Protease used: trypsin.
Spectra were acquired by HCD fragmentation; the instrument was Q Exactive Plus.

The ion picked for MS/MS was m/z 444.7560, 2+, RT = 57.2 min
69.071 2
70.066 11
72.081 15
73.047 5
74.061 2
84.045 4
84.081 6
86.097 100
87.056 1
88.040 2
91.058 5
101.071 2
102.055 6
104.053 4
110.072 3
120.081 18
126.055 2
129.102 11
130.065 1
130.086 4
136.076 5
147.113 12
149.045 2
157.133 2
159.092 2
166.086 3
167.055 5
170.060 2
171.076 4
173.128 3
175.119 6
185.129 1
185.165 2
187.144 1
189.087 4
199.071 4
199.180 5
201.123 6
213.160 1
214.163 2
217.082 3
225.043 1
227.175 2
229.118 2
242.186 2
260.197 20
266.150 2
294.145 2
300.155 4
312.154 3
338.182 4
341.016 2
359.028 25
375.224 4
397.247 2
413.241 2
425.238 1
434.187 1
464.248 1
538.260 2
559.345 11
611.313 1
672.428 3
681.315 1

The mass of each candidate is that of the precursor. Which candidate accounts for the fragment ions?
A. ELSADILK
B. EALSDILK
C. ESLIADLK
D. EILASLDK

C, namely ESLIADLK. Matching b and y ions: 3 for A, 2 for B, 6 for C and 2 for D.

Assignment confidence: 0.98
Annotated peaks: 84.045: E-H2O immonium, 84.081: K-NH3 immonium, 86.097: L/I immonium, 88.040: D immonium, 102.055: a1, 129.102: y1-H2O, 130.086: y1-NH3, 147.113: y1, 157.133: int(IA-CO), 173.128: int(SL-CO), 185.129: int(IA), 189.087: a2, 199.071: b2-H2O, 199.180: int(LI-CO), 201.123: int(SL), 217.082: b2, 227.175: int(LI), 229.118: int(DL), 242.186: y2-H2O, 260.197: y2, 300.155: int(IAD), 312.154: b3-H2O, 375.224: y3, 413.241: int(LIAD), 425.238: b4-H2O, 559.345: y5, 672.428: y6